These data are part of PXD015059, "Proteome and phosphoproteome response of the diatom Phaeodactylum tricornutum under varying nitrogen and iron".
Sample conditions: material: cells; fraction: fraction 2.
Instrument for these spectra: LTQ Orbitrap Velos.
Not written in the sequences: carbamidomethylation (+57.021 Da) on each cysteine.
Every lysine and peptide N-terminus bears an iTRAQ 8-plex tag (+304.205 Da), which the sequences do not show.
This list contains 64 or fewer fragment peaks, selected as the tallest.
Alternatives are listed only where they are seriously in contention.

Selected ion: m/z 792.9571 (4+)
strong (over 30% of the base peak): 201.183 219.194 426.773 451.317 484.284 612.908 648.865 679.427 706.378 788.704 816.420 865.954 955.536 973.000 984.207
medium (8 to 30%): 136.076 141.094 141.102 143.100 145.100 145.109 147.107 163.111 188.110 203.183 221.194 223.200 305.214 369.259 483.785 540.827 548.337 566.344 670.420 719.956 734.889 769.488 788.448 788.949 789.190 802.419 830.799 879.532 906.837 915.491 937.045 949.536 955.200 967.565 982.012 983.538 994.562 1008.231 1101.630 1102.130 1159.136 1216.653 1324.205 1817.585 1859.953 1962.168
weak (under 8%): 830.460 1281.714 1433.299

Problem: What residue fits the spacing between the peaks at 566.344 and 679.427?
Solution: A residue mass of 113.084, that of leucine or isoleucine (L/I), matches the observed gap of 113.083.

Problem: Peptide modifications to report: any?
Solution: None to report.

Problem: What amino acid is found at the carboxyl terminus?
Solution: K, lysine.

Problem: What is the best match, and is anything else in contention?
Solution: KDDLTDDGYVVDKILDK
Certainty: near certain, 99%

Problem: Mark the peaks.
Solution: {"484.284": "b3++", "612.908": "y5++", "816.420": "b9++", "706.378": "b7++", "865.954": "b10++", "451.317": "y1", "426.773": "b2++", "973.000": "b12++", "648.865": "b6++", "788.704": "prec-NH3++++", "679.427": "y3", "734.889": "b8++", "879.532": "y10++", "540.827": "b4++", "1102.130": "y14++ isotope", "369.259": "b1++", "830.799": "b14+++", "566.344": "y2", "906.837": "b16+++", "305.214": "intact tag", "788.949": "prec-NH3++++ isotope", "1159.136": "y15++", "915.491": "b11++", "769.488": "y8++", "937.045": "y11++", "994.562": "y12++", "1101.630": "y14++", "719.956": "y7++", "789.190": "prec-NH3++++ 2nd isotope", "1216.653": "y16++", "670.420": "y6++", "967.565": "b3", "548.337": "y2-H2O", "136.076": "immonium Y", "788.448": "prec-H2O++++"}

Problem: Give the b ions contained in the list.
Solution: b1, b2, b3, b4, b6, b7, b8, b9, b10, b11, b12, b14 and b16.

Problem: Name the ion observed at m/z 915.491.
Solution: Peak m/z 915.491 -> b11++: the first 11 residues (KDDLTDDGYVV), charge 2+.